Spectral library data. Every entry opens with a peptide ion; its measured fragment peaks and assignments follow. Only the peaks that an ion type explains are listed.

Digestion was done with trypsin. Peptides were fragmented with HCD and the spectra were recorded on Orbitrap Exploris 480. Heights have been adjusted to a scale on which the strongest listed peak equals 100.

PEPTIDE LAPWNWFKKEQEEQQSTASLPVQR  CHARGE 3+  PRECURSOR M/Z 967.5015
157.13 23 a2
175.12 17 y1
185.13 14 b2
303.18 8 y2
398.18 38 internal PWN
482.27 9 y4-NH3
499.30 100 y4
584.27 11 internal PWNW
612.39 19 y5
699.42 56 y6
731.34 8 internal PWNWF
768.39 6 b6
770.46 50 y7
871.51 55 y8
929.46 10 y16++
958.54 85 y9
961.83 12 parent-NH3+++
962.17 26 parent-NH3+++ isotope
993.52 11 y17++
994.02 21 y17++ isotope
1067.06 10 y18++
1067.56 24 y18++ isotope
1086.59 45 y10
1101.53 9 b18++
1160.10 7 y19++
1197.62 8 y11-NH3
1208.61 10 y20-NH3++
1214.65 17 y11
1215.65 18 y11 isotope
1217.12 9 y20++
1343.71 12 y12
Reliability: 0.99

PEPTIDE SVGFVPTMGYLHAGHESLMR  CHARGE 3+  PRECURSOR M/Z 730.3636
104.05 3 imm(M)
110.07 2 imm(H)
120.08 11 imm(F)
159.11 43 a2
171.11 3 internal PT-CO
175.12 5 y1
177.10 7 internal GF-CO
181.10 2 internal PT-H2O
187.11 31 b2
199.11 2 internal PT
205.10 9 internal GF
244.13 17 b3
304.17 6 internal VGF
363.20 17 a4
373.19 8 b4-H2O
391.20 16 b4
462.28 7 a5
472.26 3 b5-H2O
490.27 4 b5
506.28 3 y4
519.26 5 y9++
550.24 4 internal PTMGY
567.28 9 y10-NH3++
575.79 2 y10++
635.32 6 y5
663.32 5 internal PTMGYL
685.84 8 y12++
751.36 11 y13++
772.39 5 y6
801.88 9 y14++
829.40 12 y7
841.40 9 y15-H2O++
850.41 100 y15++
899.94 15 y16++
900.44 30 y8
1001.99 15 y18++
1037.50 20 y9
1150.58 10 y10
1313.65 2 y11
1370.68 6 y12
1699.80 2 y15
1700.81 3 y15 isotope
Reliability: 0.99

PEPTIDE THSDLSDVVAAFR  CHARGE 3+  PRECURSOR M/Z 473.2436
120.08 6 imm(F)
158.09 4 y1-NH3
175.12 13 y1
239.12 16 b2
242.15 3 internal VAA
282.17 4 y5++
305.16 8 y2-NH3
314.17 78 internal DVV
322.19 8 y2
326.15 4 b3
376.20 6 y3-NH3
393.23 28 y3
441.18 11 b4
447.24 4 y4-NH3
464.26 100 y4
554.26 15 b5
563.33 58 y5
623.29 4 b6-H2O
662.40 6 y6
738.31 14 b7-H2O
756.32 67 b7
827.40 5 a8
855.39 24 b8
Reliability: 0.99

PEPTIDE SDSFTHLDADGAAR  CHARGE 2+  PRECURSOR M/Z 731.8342
110.07 29 imm(H)
120.08 13 imm(F)
158.09 4 y1-NH3
175.12 18 y1
203.07 16 b2
229.13 5 y2-NH3
239.11 9 internal TH
251.15 7 internal HL
272.09 10 b3-H2O
290.10 22 b3
374.22 59 y4
409.17 7 a4
419.16 8 b4-H2O
437.16 4 b4
463.23 61 y9++
471.23 7 y5-H2O
473.22 7 internal SFTH
489.25 22 y5
504.75 4 y10-H2O++
513.75 32 y10++
520.20 7 b5-H2O
538.22 9 b5
560.28 42 y6
587.29 14 y11++
621.80 6 y12-H2O++
622.30 7 y12-NH3++
630.81 37 y12++
657.27 14 b6-H2O
675.31 100 y7
688.32 5 y13++
722.83 24 parent-H2O++
723.33 34 parent-H2O++ isotope
770.35 4 b7-H2O
788.39 97 y8
903.38 14 b8
925.45 68 y9
1026.50 40 y10
1089.45 13 b10
Reliability: 0.99

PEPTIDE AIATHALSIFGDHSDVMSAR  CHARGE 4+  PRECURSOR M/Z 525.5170
104.05 3 imm(M)
110.07 42 imm(H)
120.08 15 imm(F)
145.10 4 internal AT-CO
157.13 100 a2
173.09 3 internal AT
173.13 7 internal LS-CO
175.12 7 y1
181.11 3 internal HA-CO
185.13 21 b2
201.12 5 internal LS
203.12 2 internal VM-CO
209.10 11 internal HA
231.12 2 internal VM
239.11 7 internal TH
254.15 2 internal ALS-H2O
272.16 3 internal ALS
292.14 8 internal ATH-H2O
310.15 20 internal ATH
320.13 2 internal FGD
322.19 2 internal HAL
333.19 9 y3
381.19 18 internal ATHA
423.24 3 internal IATH
442.71 6 y8-H2O++
451.71 16 y8++
457.19 2 internal FGDH
464.23 11 y4
466.28 4 a5
476.26 3 b5-H2O
494.28 12 b5
500.22 2 y9-H2O++
509.23 5 y9++
528.73 3 y10-H2O++
537.74 18 y10++
563.30 18 y5
565.31 8 b6
581.62 43 y16+++
602.26 7 y11-H2O++
611.27 49 y11++
615.30 10 y17+++
638.98 37 y18+++
658.81 2 y12-H2O++
667.81 11 y12++
676.67 6 y19+++
702.33 6 y13-H2O++
711.33 31 y13++
747.42 7 b8-H2O
758.87 5 y14-H2O++
765.36 34 y7
767.87 24 y14++
794.38 5 y15-H2O++
803.39 31 y15++
860.50 2 b9-H2O
871.92 6 y16++
902.42 10 y8
1017.45 3 y9
1056.46 2 y10-H2O
1074.47 15 y10
1221.54 12 y11
1421.64 2 y13
Reliability: 0.99